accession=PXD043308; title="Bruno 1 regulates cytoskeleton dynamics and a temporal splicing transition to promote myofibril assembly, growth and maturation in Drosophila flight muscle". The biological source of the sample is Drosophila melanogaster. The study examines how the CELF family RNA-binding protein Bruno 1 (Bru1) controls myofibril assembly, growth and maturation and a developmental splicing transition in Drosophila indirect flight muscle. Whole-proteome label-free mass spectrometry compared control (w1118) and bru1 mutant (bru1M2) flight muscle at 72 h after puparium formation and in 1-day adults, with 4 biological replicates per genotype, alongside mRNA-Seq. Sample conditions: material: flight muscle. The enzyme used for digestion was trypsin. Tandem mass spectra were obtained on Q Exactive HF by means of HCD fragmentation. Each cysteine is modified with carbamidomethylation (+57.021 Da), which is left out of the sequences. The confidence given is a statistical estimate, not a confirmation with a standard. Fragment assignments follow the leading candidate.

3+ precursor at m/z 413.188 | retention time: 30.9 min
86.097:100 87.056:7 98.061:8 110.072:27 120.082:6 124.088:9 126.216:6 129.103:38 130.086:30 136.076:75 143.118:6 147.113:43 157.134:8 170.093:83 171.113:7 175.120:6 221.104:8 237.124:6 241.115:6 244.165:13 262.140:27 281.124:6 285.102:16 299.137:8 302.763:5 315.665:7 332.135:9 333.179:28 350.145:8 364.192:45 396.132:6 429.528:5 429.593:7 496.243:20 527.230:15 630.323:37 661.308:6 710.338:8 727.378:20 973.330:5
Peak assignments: 86.10 is L/I immonium, 87.06 is N immonium, 110.07 is H immonium, 129.10 is y1-H2O, 130.09 is y1-NH3, 136.08 is Y immonium, 147.11 is y1, 221.10 is b2-CH4SO, 262.14 is y2, 285.10 is b2, 333.18 is y3, 350.15 is b3-CH4SO, 396.13 is b3-H2O, 496.24 is y4, 527.23 is b4
Hits:
- HM(+15.99)ELNTYADK (prob. 99%)
Mods: oxidation on M2; Molecular formula: C52H80N14O19S; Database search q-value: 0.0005; Measured neutral mass: 1236.542 Da; Stretches of unproven order: H1-M2, E3-L4, N5-T6